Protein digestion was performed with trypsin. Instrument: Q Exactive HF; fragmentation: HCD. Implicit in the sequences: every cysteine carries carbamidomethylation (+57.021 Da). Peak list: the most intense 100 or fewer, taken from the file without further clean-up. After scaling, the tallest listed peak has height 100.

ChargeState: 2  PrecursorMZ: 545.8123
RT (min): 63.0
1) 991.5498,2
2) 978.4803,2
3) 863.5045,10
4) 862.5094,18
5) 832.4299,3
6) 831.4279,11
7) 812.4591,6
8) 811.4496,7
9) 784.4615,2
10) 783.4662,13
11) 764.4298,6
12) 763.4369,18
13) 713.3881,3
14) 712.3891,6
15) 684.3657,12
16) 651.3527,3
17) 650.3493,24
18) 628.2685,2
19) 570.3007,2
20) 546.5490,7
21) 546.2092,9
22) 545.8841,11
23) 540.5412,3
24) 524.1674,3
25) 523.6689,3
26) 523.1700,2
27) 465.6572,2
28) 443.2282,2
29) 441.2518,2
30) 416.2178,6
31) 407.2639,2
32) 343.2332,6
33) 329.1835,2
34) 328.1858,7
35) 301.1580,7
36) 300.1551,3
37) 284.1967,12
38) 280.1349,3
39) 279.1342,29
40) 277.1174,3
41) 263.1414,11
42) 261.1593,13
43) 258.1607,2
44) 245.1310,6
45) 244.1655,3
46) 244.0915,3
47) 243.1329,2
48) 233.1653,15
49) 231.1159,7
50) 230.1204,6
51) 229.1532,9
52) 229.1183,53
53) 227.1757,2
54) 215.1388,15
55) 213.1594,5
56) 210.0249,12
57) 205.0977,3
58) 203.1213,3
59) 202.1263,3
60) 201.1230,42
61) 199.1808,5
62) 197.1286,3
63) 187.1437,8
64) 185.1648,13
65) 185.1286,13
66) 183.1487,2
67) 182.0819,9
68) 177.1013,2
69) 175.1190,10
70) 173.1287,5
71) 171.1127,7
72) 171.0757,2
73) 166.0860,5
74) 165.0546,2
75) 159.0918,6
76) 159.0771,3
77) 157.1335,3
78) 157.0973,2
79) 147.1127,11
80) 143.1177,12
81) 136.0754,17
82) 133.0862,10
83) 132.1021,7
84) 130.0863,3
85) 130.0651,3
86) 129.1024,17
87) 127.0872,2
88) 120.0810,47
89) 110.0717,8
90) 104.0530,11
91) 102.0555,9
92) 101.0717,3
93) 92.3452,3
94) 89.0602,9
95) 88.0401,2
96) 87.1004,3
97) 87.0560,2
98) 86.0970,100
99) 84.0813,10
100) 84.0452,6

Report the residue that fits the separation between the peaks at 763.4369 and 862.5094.
The peaks are 99.0725 apart, matching valine (V) with residue mass 99.0684.

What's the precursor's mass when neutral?
1089.610 Da; that is (m/z − 1.00728) times 2.

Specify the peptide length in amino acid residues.
Length: 10 residues.

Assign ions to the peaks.
147.1127 -> y1 +K | 407.2639 -> y3 +FL | 650.3493 -> y6 +GGE | 763.4369 -> y7 +L | 862.5094 -> y8 +V | 991.5498 -> y9 +E | 229.1183 -> b2 +VE | 328.1858 -> b3 +V | 684.3657 -> b7 | 831.4279 -> b8 +F | 129.1024 -> y1-H2O | 130.0863 -> y1-NH3 | 201.1230 -> a2 | 143.1177 -> int(LG-CO) | 171.1127 -> int(LG) | 185.1648 -> int(VL-CO) | 213.1594 -> int(VL) | 233.1653 -> int(FL-CO) | 244.0915 -> int(GGE) | 261.1593 -> int(FL) | 277.1174 -> int(EF) | 84.0452 -> E-H2O immonium | 84.0813 -> K-NH3 immonium | 86.0970 -> L/I immonium | 102.0555 -> E immonium | 120.0810 -> F immonium | 87.1004 -> L/I immonium 13C | 202.1263 -> a2 13C | 230.1204 -> b2 13C | 651.3527 -> y6 13C | 832.4299 -> b8 13C

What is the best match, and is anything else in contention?
VEVLGGEFLK - high

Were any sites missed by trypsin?
Missed sites: 0.